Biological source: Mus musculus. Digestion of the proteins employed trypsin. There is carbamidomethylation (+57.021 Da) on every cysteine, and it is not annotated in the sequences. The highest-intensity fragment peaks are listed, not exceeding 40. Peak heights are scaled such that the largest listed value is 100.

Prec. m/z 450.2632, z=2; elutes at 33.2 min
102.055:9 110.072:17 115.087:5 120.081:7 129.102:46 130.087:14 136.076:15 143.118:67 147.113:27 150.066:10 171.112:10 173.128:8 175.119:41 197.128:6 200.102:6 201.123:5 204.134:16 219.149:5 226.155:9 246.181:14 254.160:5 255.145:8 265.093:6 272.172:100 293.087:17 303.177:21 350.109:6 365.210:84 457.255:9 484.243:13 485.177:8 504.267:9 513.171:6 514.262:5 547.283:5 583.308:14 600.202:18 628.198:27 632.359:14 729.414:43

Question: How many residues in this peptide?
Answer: Residues: 8.

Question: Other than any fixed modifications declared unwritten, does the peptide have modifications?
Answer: No, none.

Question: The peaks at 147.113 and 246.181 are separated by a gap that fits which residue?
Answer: Difference 99.068, in line with valine (V) (residue mass 99.068).

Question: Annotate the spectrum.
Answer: y1 +K at 147.11; y2 +V at 246.18; y4 +EE at 504.27; y5 +K at 632.36; y6 +P at 729.41; y6²⁺ at 365.21; b2 +AV at 171.11; y1-H2O at 129.10; y1-NH3 at 130.09; a2 at 143.12; int(PKEE) at 484.24; int(PKEEV) at 583.31; immonium E at 102.06

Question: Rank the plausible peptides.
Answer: AVPKEEVK (almost certain, 99%)

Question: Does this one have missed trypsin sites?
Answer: The peptide has 1, after K4.

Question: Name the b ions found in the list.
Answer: b2.

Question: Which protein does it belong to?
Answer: G-protein coupled receptor-associated sorting protein 1 (Gprasp1, Q5U4C1), residues 377 to 384.